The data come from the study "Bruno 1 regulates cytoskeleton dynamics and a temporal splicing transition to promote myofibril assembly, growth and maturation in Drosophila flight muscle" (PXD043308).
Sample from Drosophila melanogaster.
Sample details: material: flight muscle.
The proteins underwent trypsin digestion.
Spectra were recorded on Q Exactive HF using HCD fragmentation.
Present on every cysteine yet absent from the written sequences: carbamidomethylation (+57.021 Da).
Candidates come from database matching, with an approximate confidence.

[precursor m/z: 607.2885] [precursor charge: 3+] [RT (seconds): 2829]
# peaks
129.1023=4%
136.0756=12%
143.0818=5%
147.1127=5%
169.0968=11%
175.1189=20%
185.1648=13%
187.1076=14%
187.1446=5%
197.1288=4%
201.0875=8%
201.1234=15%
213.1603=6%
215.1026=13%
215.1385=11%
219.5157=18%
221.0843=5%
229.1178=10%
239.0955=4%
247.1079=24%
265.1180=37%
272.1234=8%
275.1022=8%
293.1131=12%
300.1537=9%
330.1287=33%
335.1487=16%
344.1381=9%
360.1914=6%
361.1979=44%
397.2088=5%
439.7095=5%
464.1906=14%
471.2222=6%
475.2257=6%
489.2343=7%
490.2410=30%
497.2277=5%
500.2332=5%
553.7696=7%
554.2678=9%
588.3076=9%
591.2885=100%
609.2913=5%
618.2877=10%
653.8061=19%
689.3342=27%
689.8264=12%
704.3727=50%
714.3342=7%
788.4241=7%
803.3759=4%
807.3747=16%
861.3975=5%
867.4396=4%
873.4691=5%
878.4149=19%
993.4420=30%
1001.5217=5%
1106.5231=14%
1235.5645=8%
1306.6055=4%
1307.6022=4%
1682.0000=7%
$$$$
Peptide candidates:
  VDDLAAELDASQKECR: very strong, 99%
Modifications: only the fixed ones
Chemical formula: C73H122N22O30S
Backbone bonds with an ion: 12 of 15
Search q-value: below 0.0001
Observed mass: 1818.844 Da
Peak labels:
mz,ion
175.1189,y1
187.1076,a2
215.1026,b2
272.1234,int AAE
300.1537,int DLA
330.1287,b3
335.1487,y2
439.7095,y7^2+
464.1906,y3
497.2277,y8^2+
553.7696,y9^2+
554.2678,y9^2+ 13C
609.2913,y10-18^2+
618.2877,y10^2+
653.8061,y11^2+
689.3342,y12^2+
714.3342,b7
803.3759,y14^2+
807.3747,y6
861.3975,y7-17
878.4149,y7
993.4420,y8
1106.5231,y9
1235.5645,y10
1306.6055,y11
1307.6022,y11 13C